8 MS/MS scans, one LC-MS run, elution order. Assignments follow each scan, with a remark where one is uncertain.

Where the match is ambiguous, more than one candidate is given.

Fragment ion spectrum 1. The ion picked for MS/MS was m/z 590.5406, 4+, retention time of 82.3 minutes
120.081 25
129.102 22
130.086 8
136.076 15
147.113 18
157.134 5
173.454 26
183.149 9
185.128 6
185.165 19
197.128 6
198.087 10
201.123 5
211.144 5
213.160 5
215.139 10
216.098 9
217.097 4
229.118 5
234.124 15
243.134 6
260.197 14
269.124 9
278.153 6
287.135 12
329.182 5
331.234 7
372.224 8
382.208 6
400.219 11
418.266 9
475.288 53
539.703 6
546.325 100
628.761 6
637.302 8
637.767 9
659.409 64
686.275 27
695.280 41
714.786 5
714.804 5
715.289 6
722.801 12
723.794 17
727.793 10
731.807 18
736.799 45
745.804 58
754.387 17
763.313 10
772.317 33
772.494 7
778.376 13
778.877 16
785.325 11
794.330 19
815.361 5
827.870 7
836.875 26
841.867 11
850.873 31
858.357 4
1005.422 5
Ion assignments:
| m/z | ion |
|---|---|
| 147.11 | y1 +K |
| 260.20 | y2 +L |
| 331.23 | y3 +A |
| 418.27 | y4 +S |
| 475.29 | y5 +G |
| 546.33 | y6 +A |
| 659.41 | y7 +I |
| 772.49 | y8 +I |
| 243.13 | b2 +EL |
| 858.36 | b7 |
| 1005.42 | b8 +F |
| 129.10 | y1-H2O |
| 130.09 | y1-NH3 |
| 201.12 | y4-NH3++ |
| 215.14 | a2 |
| 198.09 | int. AGS-H2O |
| 216.10 | int. AGS |
| 287.14 | int. AGSA |
| 329.18 | int. IAGS |
| 120.08 | imm F |
| 136.08 | imm Y |
Top candidate: ELLSVYDFPGDDTPIIAGSALK + a calcium ion in place of two protons (+37.947 Da) (site open)
Confidence in the match: probable

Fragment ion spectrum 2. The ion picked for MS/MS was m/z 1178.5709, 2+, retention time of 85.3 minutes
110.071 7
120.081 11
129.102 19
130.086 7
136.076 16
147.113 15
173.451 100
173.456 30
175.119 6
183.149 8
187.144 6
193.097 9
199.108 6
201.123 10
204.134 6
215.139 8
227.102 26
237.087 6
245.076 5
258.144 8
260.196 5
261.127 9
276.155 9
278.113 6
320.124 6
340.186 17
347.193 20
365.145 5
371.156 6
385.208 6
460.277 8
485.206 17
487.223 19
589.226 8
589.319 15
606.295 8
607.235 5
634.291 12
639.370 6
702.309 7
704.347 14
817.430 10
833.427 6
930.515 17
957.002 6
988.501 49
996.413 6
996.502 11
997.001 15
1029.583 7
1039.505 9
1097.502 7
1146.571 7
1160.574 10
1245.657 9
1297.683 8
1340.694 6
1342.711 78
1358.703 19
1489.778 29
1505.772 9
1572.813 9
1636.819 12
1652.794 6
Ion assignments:
| m/z | ion |
|---|---|
| 147.11 | y1 +K |
| 276.16 | y2 +E |
| 347.19 | y3 +A |
| 460.28 | y4 +L |
| 589.32 | y5 +E |
| 704.35 | y6 +D |
| 817.43 | y7 +I |
| 930.52 | y8 +L |
| 1029.58 | y9 +V |
| 1245.66 | y11 +SE |
| 1342.71 | y12 +P |
| 1489.78 | y13 +F |
| 1636.82 | y14 +M(+15.99) |
| 996.50 | y17++ +P(+15.99)EI |
| 278.11 | b3 +GYG |
| 365.15 | b4 +S |
| 607.24 | b6 +P(+15.99)E |
| 1652.79 | b15 |
| 129.10 | y1-H2O |
| 130.09 | y1-NH3 |
| 258.14 | y2-H2O |
| 1572.81 | y14-CH4SO |
| 589.23 | b6-H2O |
| 702.31 | b7-H2O |
| 996.41 | b9-H2O |
| 193.10 | a2 |
| 1146.57 | precursor-CH4SO++ |
| 245.08 | int. DE |
| 261.13 | int. IM(+15.99) |
| 639.37 | int. PSEVLI |
| 120.08 | imm F |
| 136.08 | imm Y |
| 997.00 | y17++ M+1 |
Top candidate: GYGSP(+15.99)EIM(+15.99)FPSEVLIDELAEK
Confidence in the match: likely

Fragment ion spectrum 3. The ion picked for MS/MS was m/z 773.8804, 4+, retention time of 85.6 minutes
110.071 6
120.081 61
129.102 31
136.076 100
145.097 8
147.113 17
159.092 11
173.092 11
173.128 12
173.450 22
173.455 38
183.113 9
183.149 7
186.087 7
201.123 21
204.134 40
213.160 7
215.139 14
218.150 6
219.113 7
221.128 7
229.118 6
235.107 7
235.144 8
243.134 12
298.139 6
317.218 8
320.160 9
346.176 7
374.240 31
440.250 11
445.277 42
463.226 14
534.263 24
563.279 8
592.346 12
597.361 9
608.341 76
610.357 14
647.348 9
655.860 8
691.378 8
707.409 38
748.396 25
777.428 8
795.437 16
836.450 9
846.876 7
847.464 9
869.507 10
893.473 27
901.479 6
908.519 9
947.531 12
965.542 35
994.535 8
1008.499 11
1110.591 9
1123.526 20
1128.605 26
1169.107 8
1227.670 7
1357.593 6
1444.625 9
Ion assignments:
| m/z | ion |
|---|---|
| 147.11 | y1 +K |
| 204.13 | y2 +G |
| 317.22 | y3 +L |
| 374.24 | y4 +G |
| 445.28 | y5 +A |
| 608.34 | y6 +Y |
| 707.41 | y7 +V |
| 836.45 | y8 +E |
| 893.47 | y9 +G |
| 1008.50 | y10 +D |
| 1123.53 | y11 +D |
| 1357.59 | y13 +SM(+15.99) |
| 1444.63 | y14 +S |
| 846.88 | y16++ +FT |
| 173.09 | b2 +AT |
| 440.25 | b5 +GPL |
| 610.36 | b7 +GL |
| 795.44 | b9 +GQ |
| 908.52 | b10 +L |
| 965.54 | b11 +G |
| 1128.61 | b12 +Y |
| 1227.67 | b13 +V |
| 129.10 | y1-H2O |
| 592.35 | b7-H2O |
| 777.43 | b9-H2O |
| 947.53 | b11-H2O |
| 1110.59 | b12-H2O |
| 145.10 | a2 |
| 173.13 | int. VT-CO |
| 183.11 | int. VT-H2O |
| 186.09 | int. GQ |
| 201.12 | int. VT |
| 219.11 | int. AF |
| 229.12 | int. EV |
| 235.11 | int. YA |
| 320.16 | int. GYV |
| 120.08 | imm F |
| 136.08 | imm Y |
Top candidate: ATGPLGLGQLGYVTAFTSSM(+15.99)DDGEVYAGLGK at M+1
Confidence in the match: confident
Elemental formula: C136H211N33O47S

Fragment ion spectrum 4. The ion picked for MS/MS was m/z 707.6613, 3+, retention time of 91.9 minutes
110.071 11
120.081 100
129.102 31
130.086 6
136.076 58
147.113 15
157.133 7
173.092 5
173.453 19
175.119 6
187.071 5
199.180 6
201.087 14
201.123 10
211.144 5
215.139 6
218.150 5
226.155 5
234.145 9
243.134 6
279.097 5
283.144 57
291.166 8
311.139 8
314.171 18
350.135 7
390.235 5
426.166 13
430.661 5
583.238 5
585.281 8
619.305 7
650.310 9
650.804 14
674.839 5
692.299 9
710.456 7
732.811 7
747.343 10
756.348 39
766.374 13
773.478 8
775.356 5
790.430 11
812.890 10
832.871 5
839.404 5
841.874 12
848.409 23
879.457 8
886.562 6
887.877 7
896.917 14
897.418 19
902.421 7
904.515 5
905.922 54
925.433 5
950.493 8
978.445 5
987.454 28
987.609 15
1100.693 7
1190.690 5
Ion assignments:
| m/z | ion |
|---|---|
| 147.11 | y1 +K |
| 234.15 | y2 +S |
| 756.35 | y13++ |
| 812.89 | y14++ +L |
| 848.41 | y15++ +A |
| 905.92 | y16++ +D |
| 987.45 | y17++ +Y |
| 311.14 | b2 +FY |
| 426.17 | b3 +D |
| 887.88 | b15++ |
| 129.10 | y1-H2O |
| 130.09 | y1-NH3 |
| 747.34 | y13-H2O++ |
| 839.40 | y15-H2O++ |
| 896.92 | y16-H2O++ |
| 978.45 | y17-H2O++ |
| 283.14 | a2 |
| 173.09 | int. AE-CO |
| 187.07 | int. DA |
| 201.09 | int. AE |
| 201.12 | int. IS |
| 211.14 | int. LP |
| 215.14 | int. EI-CO |
| 243.13 | int. EI |
| 279.10 | int. YD |
| 314.17 | int. AEI |
| 350.14 | int. YDA |
| 110.07 | imm H |
| 120.08 | imm F |
| 136.08 | imm Y |
| 897.42 | y16-H2O++ M+1 |
Top candidate: FYDALPDIVAHYMAEISK and a calcium ion in place of two protons (+37.947 Da), position not fixed by the fragments
Confidence in the match: possible

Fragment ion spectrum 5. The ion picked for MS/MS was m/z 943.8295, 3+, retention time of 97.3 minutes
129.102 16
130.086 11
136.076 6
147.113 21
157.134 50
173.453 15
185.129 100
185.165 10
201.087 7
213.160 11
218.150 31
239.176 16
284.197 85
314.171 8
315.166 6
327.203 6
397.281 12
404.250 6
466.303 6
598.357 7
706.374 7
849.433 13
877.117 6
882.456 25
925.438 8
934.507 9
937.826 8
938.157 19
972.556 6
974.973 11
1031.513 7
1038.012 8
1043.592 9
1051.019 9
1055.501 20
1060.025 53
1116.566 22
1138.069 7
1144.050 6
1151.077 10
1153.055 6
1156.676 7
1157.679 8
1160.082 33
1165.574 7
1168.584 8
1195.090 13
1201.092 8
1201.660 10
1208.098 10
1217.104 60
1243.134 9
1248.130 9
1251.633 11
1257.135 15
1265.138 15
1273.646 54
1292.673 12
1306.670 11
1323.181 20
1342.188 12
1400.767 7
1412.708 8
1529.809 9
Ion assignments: nothing assigned
Top candidate: no reliable match

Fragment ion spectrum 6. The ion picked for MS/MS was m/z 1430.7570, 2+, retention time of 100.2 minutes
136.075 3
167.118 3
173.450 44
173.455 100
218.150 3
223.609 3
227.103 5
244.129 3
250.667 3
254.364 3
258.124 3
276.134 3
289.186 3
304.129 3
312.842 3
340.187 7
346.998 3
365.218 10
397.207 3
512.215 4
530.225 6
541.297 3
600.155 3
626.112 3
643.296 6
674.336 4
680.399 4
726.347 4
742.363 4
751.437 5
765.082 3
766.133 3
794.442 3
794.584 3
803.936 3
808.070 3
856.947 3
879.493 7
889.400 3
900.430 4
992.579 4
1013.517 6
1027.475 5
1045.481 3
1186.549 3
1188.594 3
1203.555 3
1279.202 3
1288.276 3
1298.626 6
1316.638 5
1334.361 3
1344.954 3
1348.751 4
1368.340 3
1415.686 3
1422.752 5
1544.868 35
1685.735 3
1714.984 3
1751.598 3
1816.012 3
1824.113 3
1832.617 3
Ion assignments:
| m/z | ion |
|---|---|
| 218.15 | y2 +AK |
| 365.22 | y3 +F |
| 680.40 | y6 +TTL |
| 751.44 | y7 +A |
| 879.49 | y8 +Q |
| 992.58 | y9 +I |
| 1348.75 | y12 +DQI |
| 1544.87 | y14 +PV |
| 1714.98 | y16 +GI |
| 1816.01 | y17 +T |
| 1279.20 | y24++ |
| 304.13 | b2 +W(+15.99)T |
| 530.23 | b4 +PE |
| 1045.48 | b9 |
| 1203.56 | b11 +TG |
| 1316.64 | b12 +I |
| 512.22 | b4-H2O |
| 726.35 | b6-H2O |
| 1027.48 | b9-H2O |
| 1298.63 | b12-H2O |
| 276.13 | a2 |
| 340.19 | int. PEL |
| 643.30 | int. PELTSD |
Top candidate: W(+15.99)TPELTSDVTGIPVDQIIQATTLFAK
Confidence in the match: likely

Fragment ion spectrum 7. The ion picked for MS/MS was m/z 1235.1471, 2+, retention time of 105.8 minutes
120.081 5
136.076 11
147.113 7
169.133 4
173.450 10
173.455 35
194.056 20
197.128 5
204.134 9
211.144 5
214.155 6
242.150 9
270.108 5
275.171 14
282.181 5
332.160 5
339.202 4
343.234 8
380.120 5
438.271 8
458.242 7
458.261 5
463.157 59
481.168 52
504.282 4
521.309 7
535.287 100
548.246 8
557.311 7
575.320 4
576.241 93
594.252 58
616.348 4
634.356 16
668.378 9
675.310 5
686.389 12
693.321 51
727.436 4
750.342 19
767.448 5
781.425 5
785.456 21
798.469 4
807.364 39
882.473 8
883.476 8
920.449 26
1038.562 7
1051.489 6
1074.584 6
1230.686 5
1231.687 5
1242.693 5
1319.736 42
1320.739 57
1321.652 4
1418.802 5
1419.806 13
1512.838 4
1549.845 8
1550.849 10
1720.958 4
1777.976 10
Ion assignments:
| m/z | ion |
|---|---|
| 147.11 | y1 +K |
| 204.13 | y2 +G |
| 275.17 | y3 +A |
| 535.29 | y5 +PY |
| 634.36 | y6 +V |
| 781.43 | y7 +F |
| 882.47 | y8 +T |
| 1038.56 | y10 +GV |
| 1319.74 | y13 +PIA |
| 1418.80 | y14 +V |
| 1549.85 | y15 +M |
| 380.12 | b4 |
| 481.17 | b5 +T |
| 594.25 | b6 +I |
| 693.32 | b7 +V |
| 750.34 | b8 +G |
| 807.36 | b9 +G |
| 920.45 | b10 +I |
| 1051.49 | b11 +M |
| 463.16 | b5-H2O |
| 576.24 | b6-H2O |
| 675.31 | b7-H2O |
| 169.13 | int. VP-CO |
| 197.13 | int. VP |
| 211.14 | int. PI |
| 242.15 | int. IAG |
| 282.18 | int. PIA |
| 332.16 | int. PYA |
| 339.20 | int. PIAG |
| 438.27 | int. PIAGV |
| 120.08 | imm F |
| 136.08 | imm Y |
| 883.48 | y8 M+1 |
| 1320.74 | y13 M+1 |
| 1550.85 | y15 M+1 |
Top candidate: GNADTIVGGIMVPIAGVTFVPYAGK, carrying a sodium ion in place of a proton (+21.982 Da) at an undetermined site
Confidence in the match: probable

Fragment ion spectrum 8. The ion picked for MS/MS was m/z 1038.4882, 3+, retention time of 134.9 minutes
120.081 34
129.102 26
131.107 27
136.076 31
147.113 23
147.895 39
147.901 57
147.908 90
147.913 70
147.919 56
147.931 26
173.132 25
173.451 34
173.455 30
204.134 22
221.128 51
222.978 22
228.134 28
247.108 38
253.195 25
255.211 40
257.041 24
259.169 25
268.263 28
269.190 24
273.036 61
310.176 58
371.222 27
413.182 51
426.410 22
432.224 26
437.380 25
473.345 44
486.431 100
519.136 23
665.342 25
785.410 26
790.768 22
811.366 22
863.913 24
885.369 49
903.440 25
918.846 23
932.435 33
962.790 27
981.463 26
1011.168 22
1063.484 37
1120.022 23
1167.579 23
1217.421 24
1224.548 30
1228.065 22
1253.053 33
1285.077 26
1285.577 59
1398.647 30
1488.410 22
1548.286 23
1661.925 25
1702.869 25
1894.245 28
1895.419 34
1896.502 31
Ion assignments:
| m/z | ion |
|---|---|
| 147.11 | y1 +K |
| 310.18 | y2 +Y |
| 932.44 | y15++ |
| 1063.48 | y17++ +FD |
| 1120.02 | y18++ +I |
| 1285.08 | y21++ +DNT |
| 1398.65 | y23++ +NL |
| 432.22 | b4 |
| 129.10 | y1-H2O |
| 120.08 | imm F |
| 136.08 | imm Y |
| 1285.58 | y21++ M+1 |
Top candidate: FGINLDNTIFDQFELGYDRSDN(+0.98)IDYK
Confidence in the match: likely
Lower-ranked matches: FGINLDNTIFDQ(+0.98)FELGYDRSDNIDYK - unlikely

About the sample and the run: Organisms in this study: Sulfurospirillum multivorans and Sulfurospirillum cavolei NBRC 109482. The sample: material: cells; extract: crude extract, short SDS gel cleanup. Protein digestion was performed with trypsin. Fragmentation by HCD; spectra measured on Orbitrap Fusion.